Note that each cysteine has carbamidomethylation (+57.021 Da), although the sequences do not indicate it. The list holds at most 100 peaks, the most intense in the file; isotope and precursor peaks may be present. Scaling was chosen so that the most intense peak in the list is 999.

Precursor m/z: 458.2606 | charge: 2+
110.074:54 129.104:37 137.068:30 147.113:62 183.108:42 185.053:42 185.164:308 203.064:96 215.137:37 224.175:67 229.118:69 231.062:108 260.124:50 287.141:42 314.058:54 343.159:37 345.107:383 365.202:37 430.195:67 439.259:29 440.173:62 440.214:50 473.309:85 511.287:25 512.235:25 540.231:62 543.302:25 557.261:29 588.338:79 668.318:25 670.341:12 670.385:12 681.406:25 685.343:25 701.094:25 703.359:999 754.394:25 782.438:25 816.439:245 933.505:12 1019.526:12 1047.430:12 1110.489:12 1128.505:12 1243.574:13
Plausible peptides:
1. VIDDNLVK (99%)
Modified residues: none; Chemical formula: C40H70N10O14; Error: -0.7 ppm; Explained intensity: 71%; Backbone bonds with an ion: 7 of 7; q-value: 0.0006; Observed mass: 914.507 Da
Annotation: 147.113: y1; 473.309: y4; 588.338: y5; 703.359: y6; 816.439: y7; 557.261: b5; 670.341: b6; 129.104: y1-H2O; 685.343: y6-H2O; 540.231: b5-NH3; 185.164: a2; 229.118: ID internal; 231.062: DD internal; 343.159: DNL internal; 345.107: DDN internal

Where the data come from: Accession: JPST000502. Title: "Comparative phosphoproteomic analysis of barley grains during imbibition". Recorded for this sample: organism: Hordeum vulgare; strain: Golden Promise; material: embryo; extract: phosphopeptide enrichment (HAMMOC, titania). Proteolysis: trypsin. MS used: TripleTOF 5600.